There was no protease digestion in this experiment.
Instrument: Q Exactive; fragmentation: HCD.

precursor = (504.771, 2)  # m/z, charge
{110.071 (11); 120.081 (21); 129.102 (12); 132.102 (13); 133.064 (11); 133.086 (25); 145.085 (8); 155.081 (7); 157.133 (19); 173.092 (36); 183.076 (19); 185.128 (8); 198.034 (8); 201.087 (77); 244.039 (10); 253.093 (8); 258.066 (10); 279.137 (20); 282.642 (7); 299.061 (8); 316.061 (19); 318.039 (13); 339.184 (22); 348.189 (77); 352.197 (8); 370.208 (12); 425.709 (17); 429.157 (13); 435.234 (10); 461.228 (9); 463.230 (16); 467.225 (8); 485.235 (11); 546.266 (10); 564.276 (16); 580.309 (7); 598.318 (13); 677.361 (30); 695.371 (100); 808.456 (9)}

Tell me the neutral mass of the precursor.
The m/z less the proton mass (1.00728), all multiplied by 2, is 1007.527 Da.

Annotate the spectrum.
y1	132.102
y3	370.208
y4	485.235
y5	598.318
y6	695.371
y6^2	348.189
y7	808.456
b2	201.087
y3-18	352.197
y4-18	467.225
y5-18	580.309
y6-18	677.361
y6-18^2	339.184
b2-18	183.076
a2	173.092
int AL-28	157.133
int AL	185.128
int DH	253.093
int PLDH	463.230
int PLDHT	564.276
immonium H	110.071

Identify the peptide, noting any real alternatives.
EALPLDHTL (prob. 0.99)

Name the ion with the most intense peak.
The peak at m/z 695.371 is assigned to y6, which represents the last 6 residues (PLDHTL), charge 1+.

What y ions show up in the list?
y1, y3, y4, y5, y6 and y7.